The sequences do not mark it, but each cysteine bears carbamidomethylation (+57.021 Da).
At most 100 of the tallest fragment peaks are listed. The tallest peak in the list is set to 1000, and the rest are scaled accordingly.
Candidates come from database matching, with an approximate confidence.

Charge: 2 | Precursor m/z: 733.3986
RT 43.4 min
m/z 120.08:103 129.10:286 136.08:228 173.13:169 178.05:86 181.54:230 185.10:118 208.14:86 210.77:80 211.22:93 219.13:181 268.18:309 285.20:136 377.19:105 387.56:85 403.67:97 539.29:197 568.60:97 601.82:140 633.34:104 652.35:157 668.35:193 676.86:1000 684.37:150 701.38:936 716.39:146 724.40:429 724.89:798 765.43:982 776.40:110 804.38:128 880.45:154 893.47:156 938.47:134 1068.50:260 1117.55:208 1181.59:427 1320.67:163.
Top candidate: KRLGMDGYRGISL 99%
Modified residues: none
Monoisotopic mass: 1464.7871 Da
Mass error: -3.0 ppm
Share of listed intensity explained: 58%
Backbone bonds with an ion: 6 of 12
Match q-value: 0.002
Protein's organism: Homo sapiens
Precursor neutral mass: 1464.783 Da
Order not shown by the fragments: K1-R2, G4-M5, G7-R9, G10-I11, S12-L13
Annotated peaks:
* 136.08 = Imm-Y
* 219.13 = y2
* 268.18 = b2-NH3
* 285.20 = b2
* 377.19 = int(GYR)
* 539.29 = b9++
* 701.38 = b6
* 724.40 = parent-H2O++
* 724.89 = parent-NH3++
* 765.43 = y7
* 880.45 = y8
* 1068.50 = y10
* 1117.55 = b10-NH3
* 1181.59 = y11
* 1320.67 = y12-NH3

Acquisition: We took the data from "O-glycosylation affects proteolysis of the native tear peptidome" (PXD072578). This one is from Homo sapiens. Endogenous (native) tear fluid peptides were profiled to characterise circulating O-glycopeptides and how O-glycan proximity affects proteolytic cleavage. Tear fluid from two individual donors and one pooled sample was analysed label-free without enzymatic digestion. Recorded for this sample: material: tear fluid; extract: endogenous peptides (10 kDa filtrate). The peptides went into the measurement without being digested by a protease. The measurements used Orbitrap Eclipse as the mass spectrometer and HCD for fragmentation.